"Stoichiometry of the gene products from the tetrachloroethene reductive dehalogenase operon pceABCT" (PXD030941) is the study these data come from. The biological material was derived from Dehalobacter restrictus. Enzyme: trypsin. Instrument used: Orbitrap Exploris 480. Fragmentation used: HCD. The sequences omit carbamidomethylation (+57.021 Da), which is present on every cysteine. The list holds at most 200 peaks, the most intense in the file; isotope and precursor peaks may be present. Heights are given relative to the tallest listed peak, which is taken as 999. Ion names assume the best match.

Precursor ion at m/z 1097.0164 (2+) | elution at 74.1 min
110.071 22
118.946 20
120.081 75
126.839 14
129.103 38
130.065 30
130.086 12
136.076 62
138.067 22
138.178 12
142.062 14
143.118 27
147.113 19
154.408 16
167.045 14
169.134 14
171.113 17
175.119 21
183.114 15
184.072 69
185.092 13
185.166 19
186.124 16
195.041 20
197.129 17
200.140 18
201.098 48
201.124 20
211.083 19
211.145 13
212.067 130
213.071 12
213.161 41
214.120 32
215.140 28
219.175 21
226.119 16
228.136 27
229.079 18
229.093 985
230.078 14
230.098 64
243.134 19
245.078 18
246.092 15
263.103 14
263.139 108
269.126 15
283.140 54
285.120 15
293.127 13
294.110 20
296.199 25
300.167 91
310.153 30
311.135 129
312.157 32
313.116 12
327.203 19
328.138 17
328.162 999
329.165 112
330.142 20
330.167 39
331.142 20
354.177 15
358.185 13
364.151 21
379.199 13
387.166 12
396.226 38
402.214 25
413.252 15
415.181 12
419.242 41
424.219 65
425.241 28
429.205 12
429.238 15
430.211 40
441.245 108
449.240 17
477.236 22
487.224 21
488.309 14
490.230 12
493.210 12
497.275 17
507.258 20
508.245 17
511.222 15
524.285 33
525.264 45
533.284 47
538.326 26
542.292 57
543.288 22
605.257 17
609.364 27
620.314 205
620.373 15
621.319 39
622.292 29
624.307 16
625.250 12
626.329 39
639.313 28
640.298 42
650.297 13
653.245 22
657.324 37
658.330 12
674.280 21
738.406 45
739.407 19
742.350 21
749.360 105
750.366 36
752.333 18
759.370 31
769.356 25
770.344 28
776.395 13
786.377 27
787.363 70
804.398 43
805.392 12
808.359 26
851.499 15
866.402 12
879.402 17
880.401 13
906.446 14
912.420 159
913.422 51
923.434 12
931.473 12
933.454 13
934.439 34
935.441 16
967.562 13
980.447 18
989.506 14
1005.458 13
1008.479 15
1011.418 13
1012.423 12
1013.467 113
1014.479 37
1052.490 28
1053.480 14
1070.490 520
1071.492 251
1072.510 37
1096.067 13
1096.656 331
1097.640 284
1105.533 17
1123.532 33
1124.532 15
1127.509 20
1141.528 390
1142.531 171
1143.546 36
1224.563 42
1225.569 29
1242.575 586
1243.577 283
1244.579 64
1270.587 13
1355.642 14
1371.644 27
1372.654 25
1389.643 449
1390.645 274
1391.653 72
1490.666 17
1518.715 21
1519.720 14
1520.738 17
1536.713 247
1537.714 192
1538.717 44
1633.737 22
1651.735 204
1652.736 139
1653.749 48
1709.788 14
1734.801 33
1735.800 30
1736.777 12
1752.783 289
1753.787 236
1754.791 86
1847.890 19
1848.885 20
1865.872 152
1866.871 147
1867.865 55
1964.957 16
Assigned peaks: 328.162 = b3, 229.093 = b2, 1242.575 = y11, 1070.490 = y9, 1389.643 = y12, 1141.528 = y10, 1752.783 = y15, 1243.577 = y11 isotope, 1390.645 = y12 isotope, 1071.492 = y9 isotope, 1536.713 = y13, 1753.787 = y15 isotope, 620.314 = y5, 1651.735 = y14, 1537.714 = y13 isotope, 1142.531 = y10 isotope, 912.420 = y7, 1865.872 = y16, 1866.871 = y16 isotope, 1652.736 = y14 isotope, 212.067 = b2-NH3, 311.135 = b3-NH3, 1013.467 = y8, 329.165 = b3 isotope, 441.245 = b4, 263.139 = y2, 749.360 = y6, 300.167 = a3, 1754.791 = y15 2nd isotope, 120.081 = F immonium, 1391.653 = y12 2nd isotope, 787.363 = b7-NH3, 424.219 = b4-NH3, 1244.579 = y11 2nd isotope, 230.098 = b2 isotope, 136.076 = Y immonium, 542.292 = b5, 1867.865 = y16 2nd isotope, 913.422 = y7 isotope, 201.098 = a2, 1653.749 = y14 2nd isotope, 533.284 = y4, 525.264 = b5-NH3, 1538.717 = y13 2nd isotope, 640.298 = b6-NH3, 1224.563 = y11-H2O, 419.242 = y3, 213.161 = int. VL, 621.319 = y5 isotope, 330.167 = int. LTD, 657.324 = b6, 750.366 = y6 isotope, 934.439 = b8-NH3, 524.285 = b5-H2O, 1123.532 = b10, 312.157 = int. LTD-H2O, 214.120 = int. NV, 310.153 = b3-H2O, 1225.569 = y11-H2O isotope, 215.140 = int. LT, 639.313 = b6-H2O, 786.377 = b7-H2O, 1371.644 = y12-H2O, 1372.654 = y12-H2O isotope, 402.214 = y3-NH3, 477.236 = int. LTDF, 1633.737 = y14-H2O, 1518.715 = y13-H2O, 487.224 = int. ESNR, 364.151 = int. TDF, 327.203 = int. NVL, 185.166 = int. VL-CO, 211.083 = b2-H2O, 197.129 = int. LT-H2O, 1105.533 = b10-H2O, 1964.957 = y17, 186.124 = int. NV-CO, 935.441 = b8-NH3 isotope, 413.252 = a4, 1124.532 = b10 isotope, 511.222 = int. TDFF, 429.238 = int. VLTD, 263.103 = int. DF, 1519.720 = y13-H2O isotope, 358.185 = int. SNR, 658.330 = b6 isotope, 213.071 = b2-NH3 isotope
Peptide call: NNVLTDFFTAGTYESNRPF, confident
Modified residues: none; Molecular formula: C99H141N25O32; Mass error: +0.4 ppm; Cleavages seen: 16 of 18; Protein match: Threonine synthase (GQ588_06535, A0A857DGA2); Precursor neutral mass: 2192.018 Da; Termini: one end was not made by the enzyme